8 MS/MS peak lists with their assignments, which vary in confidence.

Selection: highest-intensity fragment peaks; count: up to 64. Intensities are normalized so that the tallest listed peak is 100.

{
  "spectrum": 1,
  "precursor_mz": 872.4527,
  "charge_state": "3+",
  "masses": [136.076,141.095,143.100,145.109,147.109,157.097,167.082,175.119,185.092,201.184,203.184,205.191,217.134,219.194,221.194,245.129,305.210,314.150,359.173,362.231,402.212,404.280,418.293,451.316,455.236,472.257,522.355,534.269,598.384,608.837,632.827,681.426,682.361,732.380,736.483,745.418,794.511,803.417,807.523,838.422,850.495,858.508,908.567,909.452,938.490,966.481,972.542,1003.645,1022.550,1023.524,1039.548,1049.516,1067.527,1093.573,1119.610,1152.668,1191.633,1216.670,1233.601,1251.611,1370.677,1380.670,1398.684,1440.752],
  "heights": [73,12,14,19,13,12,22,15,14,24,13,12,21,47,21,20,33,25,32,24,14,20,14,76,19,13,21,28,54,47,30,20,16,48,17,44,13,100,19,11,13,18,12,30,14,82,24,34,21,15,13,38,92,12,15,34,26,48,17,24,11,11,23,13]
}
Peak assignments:
136.076	Y immonium
157.097	PS-CO internal
167.082	PS-H2O internal
185.092	PS internal
217.134	FP-CO internal
245.129	FP internal
305.210	whole tag
359.173	PFN internal
362.231	b1
451.316	y1
472.257	PFNL internal
598.384	y2
608.837	y7++
681.426	y3-CH4SO
732.380	b5
745.418	y3
803.417	b6
858.508	y4
938.490	a7
966.481	b7
972.542	y5
1049.516	b8-H2O
1067.527	b8
1119.610	y6
1152.668	y7-CH4SO
1216.670	y7
1233.601	b10-H2O
1251.611	b10
1370.677	a11
1380.670	b11-H2O
1398.684	b11
Match: (+304.21)-GPSGEAYTPSFPFNLM(+15.99)FK(+304.21) with an M+1 precursor
Confidence: 99%
Matched intensity: 64%
Precursor neutral mass: 2614.336 Da (M+1 peak)
Residues whose order the peaks leave open: P2-E5, P9-S10

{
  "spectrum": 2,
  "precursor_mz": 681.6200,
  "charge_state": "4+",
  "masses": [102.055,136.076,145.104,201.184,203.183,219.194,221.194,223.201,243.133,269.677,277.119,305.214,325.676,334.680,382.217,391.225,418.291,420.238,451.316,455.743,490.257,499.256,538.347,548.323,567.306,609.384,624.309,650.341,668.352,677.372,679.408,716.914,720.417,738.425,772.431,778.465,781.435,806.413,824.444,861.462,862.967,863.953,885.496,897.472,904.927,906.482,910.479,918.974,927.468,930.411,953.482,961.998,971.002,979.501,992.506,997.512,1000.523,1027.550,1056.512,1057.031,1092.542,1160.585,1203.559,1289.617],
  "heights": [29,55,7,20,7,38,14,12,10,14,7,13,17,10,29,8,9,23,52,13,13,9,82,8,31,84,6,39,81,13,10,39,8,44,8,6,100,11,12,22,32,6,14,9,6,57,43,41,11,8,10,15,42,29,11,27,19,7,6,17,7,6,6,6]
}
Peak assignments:
102.055	E immonium
136.076	Y immonium
243.133	LE internal
269.677	y2++
277.119	FE internal
305.214	whole tag
420.238	b1
451.316	y1
538.347	y2
567.306	b2
609.384	y3
650.341	b3-H2O
668.352	b3
677.372	EK(+304.21)D internal
716.914	y7++
720.417	y4-H2O
738.425	y4
772.431	y8-H2O++
781.435	b4
824.444	EK(+304.21)DF internal
861.462	b9++
862.967	y9++
885.496	y5
897.472	y10-H2O++
906.482	y10++
910.479	b5
918.974	b10++
961.998	y11-H2O++
971.002	y11++
979.501	b6-H2O
992.506	b11++
997.512	b6
1000.523	y6
1027.550	y12++
1057.031	b12++
1092.542	b13++
1289.617	b8
Match: (+304.21)-DFTLESYEK(+304.21)DFEASK(+304.21) with an M+2 precursor
Confidence: 99%
Matched intensity: 79%
Precursor neutral mass: 2722.451 Da (M+2 peak)
Residues whose order the peaks leave open: Y7-E8

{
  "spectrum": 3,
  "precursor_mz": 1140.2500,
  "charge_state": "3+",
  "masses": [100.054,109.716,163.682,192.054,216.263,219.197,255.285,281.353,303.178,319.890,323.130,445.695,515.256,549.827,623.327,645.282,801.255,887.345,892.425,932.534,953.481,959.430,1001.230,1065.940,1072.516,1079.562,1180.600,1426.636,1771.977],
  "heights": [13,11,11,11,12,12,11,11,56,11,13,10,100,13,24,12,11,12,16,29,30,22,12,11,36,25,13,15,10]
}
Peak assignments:
303.178	y2
515.256	y4
932.534	b6
959.430	y8
1072.516	y9
1079.562	b7
1180.600	b8
Match: (+304.21)-NALSEIM(+15.99)TTYGYQIVQTLITDLDPDQR
Confidence: 90%
Matched intensity: 49%
Precursor neutral mass: 3417.728 Da
Residues whose order the peaks leave open: N1-I6, T9-L18, T20-D23, P24-D25, Q26-R27

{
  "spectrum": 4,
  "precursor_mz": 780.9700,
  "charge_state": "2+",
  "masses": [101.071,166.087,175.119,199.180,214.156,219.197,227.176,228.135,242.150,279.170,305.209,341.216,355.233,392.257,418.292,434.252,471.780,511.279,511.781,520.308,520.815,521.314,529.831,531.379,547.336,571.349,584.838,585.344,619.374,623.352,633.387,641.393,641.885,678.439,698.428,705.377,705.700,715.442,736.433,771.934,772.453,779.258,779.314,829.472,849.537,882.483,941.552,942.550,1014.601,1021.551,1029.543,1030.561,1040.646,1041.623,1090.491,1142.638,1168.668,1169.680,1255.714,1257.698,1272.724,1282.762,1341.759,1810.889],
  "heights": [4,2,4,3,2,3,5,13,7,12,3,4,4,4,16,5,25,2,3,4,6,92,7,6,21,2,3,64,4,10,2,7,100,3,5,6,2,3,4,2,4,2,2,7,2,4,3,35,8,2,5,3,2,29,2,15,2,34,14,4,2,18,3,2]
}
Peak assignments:
101.071	Q immonium
166.087	y1
228.135	GGL internal
279.170	y2
341.216	LVQ internal
355.233	QLL internal
392.257	y3
434.252	b1
520.308	y4
547.336	b2
619.374	y5
715.442	b4
772.453	b5
829.472	b6
942.550	b7
1014.601	y10
1041.623	b8
1169.680	b9
1282.762	b10
Match: (+304.21)-EIPAGGLVQLLF
Confidence: 99%
Matched intensity: 32%
Precursor neutral mass: 1559.925 Da
Residues whose order the peaks leave open: P3-A4

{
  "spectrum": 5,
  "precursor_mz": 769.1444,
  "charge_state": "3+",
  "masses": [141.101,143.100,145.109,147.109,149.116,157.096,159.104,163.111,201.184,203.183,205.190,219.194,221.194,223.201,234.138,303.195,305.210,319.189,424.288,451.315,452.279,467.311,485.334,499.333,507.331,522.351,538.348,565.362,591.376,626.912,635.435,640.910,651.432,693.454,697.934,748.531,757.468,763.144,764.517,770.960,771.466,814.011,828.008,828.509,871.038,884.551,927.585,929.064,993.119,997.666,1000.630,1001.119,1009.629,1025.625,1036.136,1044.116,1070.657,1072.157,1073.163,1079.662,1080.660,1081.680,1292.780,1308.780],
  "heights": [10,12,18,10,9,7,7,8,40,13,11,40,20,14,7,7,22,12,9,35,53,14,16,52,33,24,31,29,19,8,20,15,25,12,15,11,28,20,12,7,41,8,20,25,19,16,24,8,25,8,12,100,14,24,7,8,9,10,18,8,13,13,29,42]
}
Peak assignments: no ion series assigned
Match: unassigned
Precursor neutral mass: 2304.411 Da

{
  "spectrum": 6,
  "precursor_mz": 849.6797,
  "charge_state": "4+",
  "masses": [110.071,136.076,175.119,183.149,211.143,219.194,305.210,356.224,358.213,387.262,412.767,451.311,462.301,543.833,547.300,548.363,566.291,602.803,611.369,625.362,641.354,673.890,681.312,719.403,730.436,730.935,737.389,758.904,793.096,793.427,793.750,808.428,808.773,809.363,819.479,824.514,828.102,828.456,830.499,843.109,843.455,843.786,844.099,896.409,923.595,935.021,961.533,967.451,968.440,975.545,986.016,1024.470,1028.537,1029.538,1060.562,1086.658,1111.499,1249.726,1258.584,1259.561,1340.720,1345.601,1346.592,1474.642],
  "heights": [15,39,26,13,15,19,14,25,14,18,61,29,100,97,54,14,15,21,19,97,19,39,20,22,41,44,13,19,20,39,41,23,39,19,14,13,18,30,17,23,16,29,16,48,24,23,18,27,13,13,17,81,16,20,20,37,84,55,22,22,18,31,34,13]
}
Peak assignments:
110.071	H immonium
136.076	Y immonium
175.119	y1
183.149	PI-CO internal
211.143	PI internal
305.210	whole tag
356.224	b4++
358.213	PIF internal
412.767	b5++
462.301	b6++
543.833	b7++
566.291	y4
625.362	b8++
673.890	b9++
681.312	y5
730.436	b10++
730.935	b10++ iso1
809.363	y6
824.514	b5
896.409	y7
923.595	b6
967.451	y8
1024.470	y9
1060.562	b16-NH3++
1086.658	b7
1111.499	y10
1249.726	b8
1258.584	y11
1345.601	y12
1474.642	y13
Match: (+304.21)-VHGIIVYYPIFGQEESFSGASQDDYLR with an M+1 precursor
Confidence: 95%
Matched intensity: 60%
Precursor neutral mass: 3394.690 Da (M+1 peak)
Residues whose order the peaks leave open: V1-I4, F11-E14, D24-L26

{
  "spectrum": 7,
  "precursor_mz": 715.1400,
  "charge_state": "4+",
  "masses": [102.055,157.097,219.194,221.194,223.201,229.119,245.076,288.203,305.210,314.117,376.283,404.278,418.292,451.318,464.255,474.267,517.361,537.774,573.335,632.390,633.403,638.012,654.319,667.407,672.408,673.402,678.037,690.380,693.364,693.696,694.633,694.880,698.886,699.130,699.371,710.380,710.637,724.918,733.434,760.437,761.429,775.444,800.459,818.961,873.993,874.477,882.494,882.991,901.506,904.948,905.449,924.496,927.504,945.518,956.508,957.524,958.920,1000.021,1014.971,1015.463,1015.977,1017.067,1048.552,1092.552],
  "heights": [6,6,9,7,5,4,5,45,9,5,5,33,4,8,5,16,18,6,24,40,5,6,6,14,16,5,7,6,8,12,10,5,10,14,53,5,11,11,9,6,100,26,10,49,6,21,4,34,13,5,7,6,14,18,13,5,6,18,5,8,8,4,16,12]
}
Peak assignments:
102.055	E immonium
229.119	LD internal
245.076	DE internal
288.203	y2
305.210	whole tag
376.283	a1
404.278	b1
474.267	y4
517.361	b2
573.335	y5
632.390	b3
638.012	y14+++
667.407	y9++
672.408	y6
698.886	parent-CH4SO++++
699.371	y16+++
710.380	parent-H2O++++
710.637	parent-NH3++++
724.918	y10++
733.434	a4
761.429	b4
775.444	y11++
800.459	y7
818.961	y12++
873.993	y13-H2O++
874.477	y13-NH3++
882.991	y13++
901.506	y8
927.504	b6-H2O
945.518	b6
956.508	y14++
1000.021	y15++
1048.552	y16++
1092.552	b7
Match: (+304.21)-VLDEPSM(+15.99)QSTDK(+304.21)TQVVADLR with an M+1 precursor
Confidence: 99%
Matched intensity: 78%
Precursor neutral mass: 2856.531 Da (M+1 peak)
Residues whose order the peaks leave open: A17-D18, L19-R20

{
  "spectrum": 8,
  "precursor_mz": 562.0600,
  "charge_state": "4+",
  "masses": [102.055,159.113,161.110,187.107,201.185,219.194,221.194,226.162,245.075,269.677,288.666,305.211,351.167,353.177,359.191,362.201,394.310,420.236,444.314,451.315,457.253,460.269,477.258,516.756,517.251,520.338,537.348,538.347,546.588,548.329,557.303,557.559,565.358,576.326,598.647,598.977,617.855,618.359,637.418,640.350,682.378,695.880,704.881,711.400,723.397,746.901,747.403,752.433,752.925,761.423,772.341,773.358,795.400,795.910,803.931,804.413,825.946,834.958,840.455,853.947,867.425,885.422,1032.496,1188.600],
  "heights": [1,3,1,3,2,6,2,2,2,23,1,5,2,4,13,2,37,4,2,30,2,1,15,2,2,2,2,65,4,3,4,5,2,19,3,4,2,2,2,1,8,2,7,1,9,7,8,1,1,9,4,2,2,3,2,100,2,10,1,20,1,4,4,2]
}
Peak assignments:
102.055	E immonium
159.113	VS-CO internal
187.107	VS internal
226.162	y1++
245.075	ED internal
269.677	y2++
305.211	whole tag
420.236	b1
451.315	y1
477.258	b2
520.338	y2-H2O
538.347	y2
548.329	a3
557.303	parent-H2O++++
557.559	parent-NH3++++
576.326	b3
617.855	b8++
618.359	b8++ iso1
637.418	y3
640.350	y8++
682.378	b9++
695.880	y9-H2O++
704.881	y9++
723.397	b4
746.901	b10++
747.403	b10++ iso1
752.433	y4
761.423	y10++
795.400	b11-H2O++
795.910	b11-NH3++
804.413	b11++
825.946	y11-H2O++
834.958	y11++
853.947	b12++
Match: (+304.21)-DGVFLERLEEDVSK(+304.21) with an M+1 precursor
Confidence: 99%
Matched intensity: 77%
Precursor neutral mass: 2244.211 Da (M+1 peak)
Residues whose order the peaks leave open: R7-L8

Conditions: Sample: Phaeodactylum tricornutum. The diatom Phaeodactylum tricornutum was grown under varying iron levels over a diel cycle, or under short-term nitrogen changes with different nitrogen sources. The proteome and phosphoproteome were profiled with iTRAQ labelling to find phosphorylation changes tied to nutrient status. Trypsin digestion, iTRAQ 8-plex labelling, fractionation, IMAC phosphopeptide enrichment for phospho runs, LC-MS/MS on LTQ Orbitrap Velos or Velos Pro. The protease used was trypsin. The peptides were measured on LTQ Orbitrap Velos.